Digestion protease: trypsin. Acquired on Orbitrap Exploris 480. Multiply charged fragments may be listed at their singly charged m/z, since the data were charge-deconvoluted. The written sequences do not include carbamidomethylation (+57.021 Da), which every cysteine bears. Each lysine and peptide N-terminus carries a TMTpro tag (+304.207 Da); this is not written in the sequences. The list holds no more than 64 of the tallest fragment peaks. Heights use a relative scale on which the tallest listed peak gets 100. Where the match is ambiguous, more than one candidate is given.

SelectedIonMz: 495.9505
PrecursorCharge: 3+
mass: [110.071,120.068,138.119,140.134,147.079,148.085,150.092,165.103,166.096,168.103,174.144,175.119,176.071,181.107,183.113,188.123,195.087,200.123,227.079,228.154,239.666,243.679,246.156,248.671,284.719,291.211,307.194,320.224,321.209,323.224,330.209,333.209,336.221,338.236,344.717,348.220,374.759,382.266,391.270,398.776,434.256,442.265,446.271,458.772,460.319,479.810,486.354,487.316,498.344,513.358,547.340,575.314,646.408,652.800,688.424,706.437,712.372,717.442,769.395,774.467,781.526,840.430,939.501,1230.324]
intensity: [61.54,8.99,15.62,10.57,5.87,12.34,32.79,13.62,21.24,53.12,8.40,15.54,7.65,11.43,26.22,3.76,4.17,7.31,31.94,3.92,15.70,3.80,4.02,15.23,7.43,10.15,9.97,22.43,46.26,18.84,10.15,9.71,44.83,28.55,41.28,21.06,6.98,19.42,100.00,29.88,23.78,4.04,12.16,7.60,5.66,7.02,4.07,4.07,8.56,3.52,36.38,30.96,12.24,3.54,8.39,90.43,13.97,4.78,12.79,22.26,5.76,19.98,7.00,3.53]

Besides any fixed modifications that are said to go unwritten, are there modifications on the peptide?
Nope.

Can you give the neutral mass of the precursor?
1484.830 Da, which is the difference m/z − 1.00728 multiplied by 3.

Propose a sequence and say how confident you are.
1. ELVAGHEAVTR, 99%

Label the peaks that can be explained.
110.071 (immonium H); 547.340 (b2); 575.314 (y5); 434.256 (b1); 774.467 (b5); 840.430 (y8); 175.119 (y1); 712.372 (y6); 769.395 (y7); 646.408 (b3); 446.271 (y4); 939.501 (y9); 717.442 (b4); 188.123 (y3++)

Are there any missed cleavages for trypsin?
The peptide contains none.

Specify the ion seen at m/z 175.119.
m/z 175.119 represents y1, namely the last residue (R), charge 1+.